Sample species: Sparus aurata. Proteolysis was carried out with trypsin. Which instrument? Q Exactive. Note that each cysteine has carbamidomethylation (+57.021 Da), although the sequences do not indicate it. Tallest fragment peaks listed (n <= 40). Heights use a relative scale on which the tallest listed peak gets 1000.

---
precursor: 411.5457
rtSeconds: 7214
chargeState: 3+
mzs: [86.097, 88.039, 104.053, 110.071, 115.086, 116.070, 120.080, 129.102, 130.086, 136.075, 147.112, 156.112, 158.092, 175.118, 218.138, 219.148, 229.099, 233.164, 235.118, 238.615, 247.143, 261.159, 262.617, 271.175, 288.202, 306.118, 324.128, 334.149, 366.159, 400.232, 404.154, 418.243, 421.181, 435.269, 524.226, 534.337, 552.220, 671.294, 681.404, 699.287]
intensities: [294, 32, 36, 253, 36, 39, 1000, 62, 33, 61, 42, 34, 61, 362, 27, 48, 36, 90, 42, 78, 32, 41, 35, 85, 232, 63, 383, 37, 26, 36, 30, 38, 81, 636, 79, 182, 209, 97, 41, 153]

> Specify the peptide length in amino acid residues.
Residue count: 10.

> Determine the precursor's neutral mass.
Take the m/z, subtract 1.00728, multiply what remains by 3, and you get 1231.615 Da.

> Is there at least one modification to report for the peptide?
Nope.

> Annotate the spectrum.
immonium L/I at 86.097, a1 at 88.039, immonium M at 104.053, immonium H at 110.071, immonium F at 120.080, y1-NH3 at 158.092, y1 at 175.118, y3^2+ at 218.138, internal FV-CO at 219.148, internal PM at 229.099, internal FL-CO at 233.164, internal HP at 235.118, internal FV at 247.143, internal FL at 261.159, y2-NH3 at 271.175, y2 at 288.202, b3-H2O at 306.118, b3 at 324.128, internal HPM at 366.159, y3-NH3 at 418.243, b4 at 421.181, y3 at 435.269, a5 at 524.226, y4 at 534.337, b5 at 552.220, a6 at 671.294, y5 at 681.404, b6 at 699.287

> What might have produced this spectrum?
- DAHPMFVFLR, confident, 99%